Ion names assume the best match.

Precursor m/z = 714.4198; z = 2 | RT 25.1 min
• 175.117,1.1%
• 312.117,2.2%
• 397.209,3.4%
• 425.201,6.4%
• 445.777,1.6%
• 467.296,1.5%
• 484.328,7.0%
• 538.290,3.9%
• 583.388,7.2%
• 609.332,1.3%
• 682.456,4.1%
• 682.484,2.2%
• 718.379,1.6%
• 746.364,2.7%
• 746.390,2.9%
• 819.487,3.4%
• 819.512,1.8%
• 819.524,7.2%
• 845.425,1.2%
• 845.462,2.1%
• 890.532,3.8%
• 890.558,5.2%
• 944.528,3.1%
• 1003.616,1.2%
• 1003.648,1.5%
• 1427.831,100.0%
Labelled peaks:
y1+	175.117
y4+	484.328
y5+	583.388
y6+	682.456
y7+	819.524
y8+	890.558
y8++	445.777
y9+	1003.648
b3+	312.117
b4+	425.201
b5+	538.290
b6+	609.332
b7+	746.390
b8+	845.462
b9+	944.528
y4-NH3+	467.296
a4+	397.209
precursor+	1427.831
Match: [Gln->pyro-Glu]-QAELLAHVVPLVR [99%]
Chemical formula: C66H110N18O17
Share of listed intensity explained: 90%
Backbone bonds with an ion: 8 of 12
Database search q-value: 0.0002
Observed mass: 1426.825 Da
Order not fixed by the main ion series: Q1-E3, P10-V12

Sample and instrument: Experimental condition: organism: Mycobacterium bovis BCG; medium: Sauton medium; extract: SDS-PAGE gel band, in-gel trypsin digest. The protein sample was treated with trypsin for digestion. Run on TripleTOF 5600.